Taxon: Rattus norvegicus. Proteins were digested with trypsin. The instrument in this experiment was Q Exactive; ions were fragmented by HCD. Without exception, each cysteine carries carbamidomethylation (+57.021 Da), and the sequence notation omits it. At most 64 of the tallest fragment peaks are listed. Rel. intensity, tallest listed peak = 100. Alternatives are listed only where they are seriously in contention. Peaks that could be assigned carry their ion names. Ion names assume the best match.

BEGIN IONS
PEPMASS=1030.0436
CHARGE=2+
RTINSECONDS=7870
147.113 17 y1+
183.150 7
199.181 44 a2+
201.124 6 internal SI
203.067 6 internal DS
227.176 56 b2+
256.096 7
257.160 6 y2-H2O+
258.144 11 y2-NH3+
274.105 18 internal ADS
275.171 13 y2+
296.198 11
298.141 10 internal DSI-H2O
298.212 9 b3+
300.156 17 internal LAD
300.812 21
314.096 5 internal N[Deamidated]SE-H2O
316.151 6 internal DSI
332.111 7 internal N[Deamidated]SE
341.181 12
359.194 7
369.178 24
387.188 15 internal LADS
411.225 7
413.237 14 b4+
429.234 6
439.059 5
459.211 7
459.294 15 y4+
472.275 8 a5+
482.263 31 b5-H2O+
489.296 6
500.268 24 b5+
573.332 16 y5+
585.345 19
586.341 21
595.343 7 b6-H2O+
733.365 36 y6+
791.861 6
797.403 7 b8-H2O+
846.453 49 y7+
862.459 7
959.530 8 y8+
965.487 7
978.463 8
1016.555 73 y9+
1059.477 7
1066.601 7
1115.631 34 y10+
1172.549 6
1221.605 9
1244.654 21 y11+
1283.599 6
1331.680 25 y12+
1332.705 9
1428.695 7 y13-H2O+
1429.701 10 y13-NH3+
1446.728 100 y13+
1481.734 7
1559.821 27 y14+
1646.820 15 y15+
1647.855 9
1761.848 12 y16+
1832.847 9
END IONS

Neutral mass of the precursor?
2058.073 Da, which is the difference m/z − 1.00728 multiplied by 2.

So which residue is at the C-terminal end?
The residue is lysine (K).

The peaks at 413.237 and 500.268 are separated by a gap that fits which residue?
A gap of 87.031 fits serine (S), residue mass 87.032.

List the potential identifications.
ILADSIN[Deamidated]SEVGILCNALQK
Certainty: 99%

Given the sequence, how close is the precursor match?
The calculated m/z comes out at 1030.0406, for an error of +2.9 ppm.

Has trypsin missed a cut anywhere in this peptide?
No.

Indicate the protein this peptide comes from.
Phenylalanine-4-hydroxylase (Pah, P04176), residues 432 to 450.

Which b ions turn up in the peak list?
b2, b3, b4 and b5.